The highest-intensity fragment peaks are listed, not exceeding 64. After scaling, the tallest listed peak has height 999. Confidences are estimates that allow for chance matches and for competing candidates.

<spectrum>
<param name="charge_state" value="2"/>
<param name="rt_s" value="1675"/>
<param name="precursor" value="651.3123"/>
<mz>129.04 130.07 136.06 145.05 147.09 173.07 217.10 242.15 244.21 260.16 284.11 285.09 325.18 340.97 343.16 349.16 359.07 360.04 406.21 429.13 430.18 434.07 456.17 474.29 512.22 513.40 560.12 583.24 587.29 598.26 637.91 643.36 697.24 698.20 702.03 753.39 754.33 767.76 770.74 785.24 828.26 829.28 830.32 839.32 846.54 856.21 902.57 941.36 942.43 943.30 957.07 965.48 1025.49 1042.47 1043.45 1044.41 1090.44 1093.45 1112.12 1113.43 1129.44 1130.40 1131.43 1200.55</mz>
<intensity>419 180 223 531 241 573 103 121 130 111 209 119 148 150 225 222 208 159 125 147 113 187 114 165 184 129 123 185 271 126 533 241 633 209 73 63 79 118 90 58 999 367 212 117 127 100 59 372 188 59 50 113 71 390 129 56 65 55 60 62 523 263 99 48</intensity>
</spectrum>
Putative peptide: TASTLMNAYSSR
Probability: 99%
Other contenders: n/a
Modified residues: none
Molecular formula: C53H88N16O20S
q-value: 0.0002
Stretches of unproven order: S10-R12
Peak assignments: 136.06 imm Y | 145.05 a2 | 173.07 b2 | 242.15 b3-H2O | 260.16 b3 | 343.16 b4-H2O | 349.16 y3 | 456.17 b5-H2O | 474.29 b5 | 512.22 y4 | 583.24 y5 | 587.29 b6-H2O | 697.24 y6 | 698.20 y6 iso1 | 828.26 y7 | 829.28 y7 iso1 | 941.36 y8 | 942.43 y8 iso1 | 1025.49 y9-NH3 | 1042.47 y9 | 1043.45 y9 iso1 | 1129.44 y10 | 1130.40 y10 iso1 | 1200.55 y11

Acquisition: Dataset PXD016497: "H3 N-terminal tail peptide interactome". Sample: Xenopus laevis. Experimental condition: material: egg extract; extract: biotinylated H3.3 N-terminal tail peptide pull-down, streptavidin beads. The digesting enzyme was trypsin. Instrument: Orbitrap Fusion (fragmentation by HCD). Low-resolution MS/MS; allow 0.5 m/z on fragment masses.